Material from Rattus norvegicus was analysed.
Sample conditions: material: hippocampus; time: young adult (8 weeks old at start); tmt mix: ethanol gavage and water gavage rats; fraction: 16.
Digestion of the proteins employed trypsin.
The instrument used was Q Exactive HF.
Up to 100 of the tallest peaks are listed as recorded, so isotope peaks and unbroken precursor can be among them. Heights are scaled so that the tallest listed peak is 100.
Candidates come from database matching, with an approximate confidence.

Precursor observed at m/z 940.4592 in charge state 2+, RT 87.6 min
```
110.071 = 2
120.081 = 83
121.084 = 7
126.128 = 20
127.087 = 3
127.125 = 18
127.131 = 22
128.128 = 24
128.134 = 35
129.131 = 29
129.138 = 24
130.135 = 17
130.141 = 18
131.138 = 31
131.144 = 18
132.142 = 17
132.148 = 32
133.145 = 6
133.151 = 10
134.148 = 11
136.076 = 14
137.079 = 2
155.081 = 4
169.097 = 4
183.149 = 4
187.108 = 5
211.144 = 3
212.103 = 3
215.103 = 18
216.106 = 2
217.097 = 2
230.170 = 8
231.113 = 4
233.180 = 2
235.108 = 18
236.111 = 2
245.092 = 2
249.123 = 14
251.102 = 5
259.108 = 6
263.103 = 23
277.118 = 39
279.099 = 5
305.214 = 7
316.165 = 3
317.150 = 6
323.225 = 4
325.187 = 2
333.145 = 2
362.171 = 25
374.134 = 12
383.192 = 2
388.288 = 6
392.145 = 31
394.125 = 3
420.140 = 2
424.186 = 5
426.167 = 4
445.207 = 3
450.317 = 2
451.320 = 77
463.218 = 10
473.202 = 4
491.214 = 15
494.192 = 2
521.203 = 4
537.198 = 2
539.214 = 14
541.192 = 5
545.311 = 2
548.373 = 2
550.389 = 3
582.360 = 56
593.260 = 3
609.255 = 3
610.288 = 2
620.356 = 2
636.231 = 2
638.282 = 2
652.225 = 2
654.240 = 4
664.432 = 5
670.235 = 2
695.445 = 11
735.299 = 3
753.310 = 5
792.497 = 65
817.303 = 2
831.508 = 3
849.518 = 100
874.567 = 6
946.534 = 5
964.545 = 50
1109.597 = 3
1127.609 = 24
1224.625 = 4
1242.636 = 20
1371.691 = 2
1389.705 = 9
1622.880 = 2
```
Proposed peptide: VDFEFDYDGPLMK(+304.21) (confidence 0.99)
Modifications: a TMTpro tag on K13 | Chemical formula: C81[13C]7H127N15[15N]2O26S | Precursor mass error: +0.2 ppm | Explained intensity: 91% | Bond coverage: 11 of 12 | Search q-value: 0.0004 | Species: Rattus norvegicus | Order not shown by the fragments: V1-D2
Fragment ions: 120.08 [imm(F)] | 121.08 [imm(F)+i] | 126.13 [reporter] | 127.09 [int GP-CO] | 127.13 [reporter] | 127.13 [reporter] | 128.13 [reporter] | 128.13 [reporter] | 129.13 [reporter] | 129.14 [reporter] | 130.14 [reporter] | 130.14 [reporter] | 131.14 [reporter] | 131.14 [reporter] | 132.14 [reporter] | 132.15 [reporter] | 133.15 [reporter] | 133.15 [reporter] | 134.15 [reporter] | 136.08 [imm(Y)] | 137.08 [imm(Y)+i] | 155.08 [int GP] | 183.15 [int PL-CO] | 187.11 [a2] | 211.14 [int PL] | 215.10 [b2] | 216.11 [b2+i] | 235.11 [int DF-CO] | 236.11 [int DF-CO+i] | 249.12 [int FE-CO] | 251.10 [int DY-CO] | 259.11 [int FE-H2O] | 263.10 [int DF] | 277.12 [int FE] | 279.10 [int DY] | 305.21 [cleaved tag] | 362.17 [b3] | 374.13 [int DFE-H2O] | 383.19 [int DGPL] | 392.15 [int DFE] | 394.13 [int DYD] | 424.19 [int FEF] | 426.17 [int FDY] | 451.32 [y1] | 463.22 [a4] | 473.20 [b4-H2O] | 491.21 [b4] | 539.21 [int DFEF] | 541.19 [int FDYD] | 582.36 [y2] | 610.29 [a5] | 638.28 [b5] | 695.45 [y3] | 735.30 [b6-H2O] | 753.31 [b6] | 792.50 [y4] | 849.52 [y5] | 946.53 [y6-H2O] | 964.55 [y6] | 1109.60 [y7-H2O] | 1127.61 [y7] | 1224.63 [y8-H2O] | 1242.64 [y8] | 1371.69 [y9-H2O] | 1389.71 [y9]